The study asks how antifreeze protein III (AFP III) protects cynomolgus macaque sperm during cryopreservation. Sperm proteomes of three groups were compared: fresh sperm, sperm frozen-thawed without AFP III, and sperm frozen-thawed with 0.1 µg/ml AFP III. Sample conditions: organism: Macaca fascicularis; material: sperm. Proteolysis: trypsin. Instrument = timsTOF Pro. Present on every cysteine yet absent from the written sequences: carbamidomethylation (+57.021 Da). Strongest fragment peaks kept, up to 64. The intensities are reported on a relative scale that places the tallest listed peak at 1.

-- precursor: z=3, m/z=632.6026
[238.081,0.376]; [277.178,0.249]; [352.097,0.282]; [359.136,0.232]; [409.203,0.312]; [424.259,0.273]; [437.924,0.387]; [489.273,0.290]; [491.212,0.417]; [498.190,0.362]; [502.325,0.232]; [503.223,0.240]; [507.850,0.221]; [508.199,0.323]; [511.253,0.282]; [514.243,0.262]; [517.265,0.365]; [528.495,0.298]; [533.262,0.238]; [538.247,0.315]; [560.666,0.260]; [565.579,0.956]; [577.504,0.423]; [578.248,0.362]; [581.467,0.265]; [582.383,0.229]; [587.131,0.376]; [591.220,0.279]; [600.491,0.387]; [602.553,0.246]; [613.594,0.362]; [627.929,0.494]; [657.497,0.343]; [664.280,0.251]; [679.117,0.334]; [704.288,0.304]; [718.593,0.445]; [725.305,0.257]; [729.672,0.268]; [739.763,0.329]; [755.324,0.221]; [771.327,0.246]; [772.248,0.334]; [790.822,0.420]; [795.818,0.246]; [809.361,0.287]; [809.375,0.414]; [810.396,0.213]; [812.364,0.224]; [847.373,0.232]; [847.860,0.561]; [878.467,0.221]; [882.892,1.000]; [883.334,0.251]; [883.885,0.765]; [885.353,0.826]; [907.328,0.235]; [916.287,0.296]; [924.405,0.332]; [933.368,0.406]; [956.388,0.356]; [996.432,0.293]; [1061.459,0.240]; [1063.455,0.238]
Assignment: MALCDLMHDPECIYK [0.90]
Intensity explained: 13%; Bonds covered: 7 of 14; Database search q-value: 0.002
Interpreted peaks: 882.892 [y14++], 790.822 [y12++], 809.375 [y6+], 924.405 [y7+], 591.220 [b5+], 1061.459 [y8+], 847.373 [y13++]